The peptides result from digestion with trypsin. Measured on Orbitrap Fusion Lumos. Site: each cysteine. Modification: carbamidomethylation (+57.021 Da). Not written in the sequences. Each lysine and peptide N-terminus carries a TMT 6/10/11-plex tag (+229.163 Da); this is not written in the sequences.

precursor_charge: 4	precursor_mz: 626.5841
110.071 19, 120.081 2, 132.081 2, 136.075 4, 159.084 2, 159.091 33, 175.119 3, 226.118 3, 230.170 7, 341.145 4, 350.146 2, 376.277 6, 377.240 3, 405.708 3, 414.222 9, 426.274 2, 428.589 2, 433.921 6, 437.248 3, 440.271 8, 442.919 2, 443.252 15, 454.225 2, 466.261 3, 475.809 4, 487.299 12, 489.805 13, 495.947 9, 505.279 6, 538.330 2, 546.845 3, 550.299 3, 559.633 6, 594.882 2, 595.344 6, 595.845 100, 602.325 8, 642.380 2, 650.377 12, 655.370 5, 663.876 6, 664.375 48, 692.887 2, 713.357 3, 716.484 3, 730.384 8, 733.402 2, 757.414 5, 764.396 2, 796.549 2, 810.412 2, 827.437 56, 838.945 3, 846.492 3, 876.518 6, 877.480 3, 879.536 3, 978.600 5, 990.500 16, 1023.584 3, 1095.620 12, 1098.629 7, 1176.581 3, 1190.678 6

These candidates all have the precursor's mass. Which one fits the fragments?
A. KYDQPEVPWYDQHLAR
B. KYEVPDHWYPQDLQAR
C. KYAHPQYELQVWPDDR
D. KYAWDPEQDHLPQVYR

Option B.

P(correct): 0.99
Matched peaks:
- 175.119: y1
- 487.299: y4
- 602.325: y5
- 730.384: y6
- 827.437: y7
- 414.222: y7++
- 990.500: y8
- 1176.581: y9
- 879.536: b3
- 440.271: b3++
- 978.600: b4
- 489.805: b4++
- 538.330: b5++
- 1190.678: b6
- 595.845: b6++
- 664.375: b7++
- 443.252: b7+++
- 757.414: b8++
- 505.279: b8+++
- 838.945: b9++
- 559.633: b9+++
- 713.357: y6-NH3
- 810.412: y7-NH3
- 405.708: y7-NH3++
- 655.370: b7-H2O++
- 226.118: internal PQ
- 341.145: internal PQD
- 350.146: internal PDH
- 110.071: imm. H
- 136.075: imm. Y
- 159.091: imm. W
- 230.170: tag ion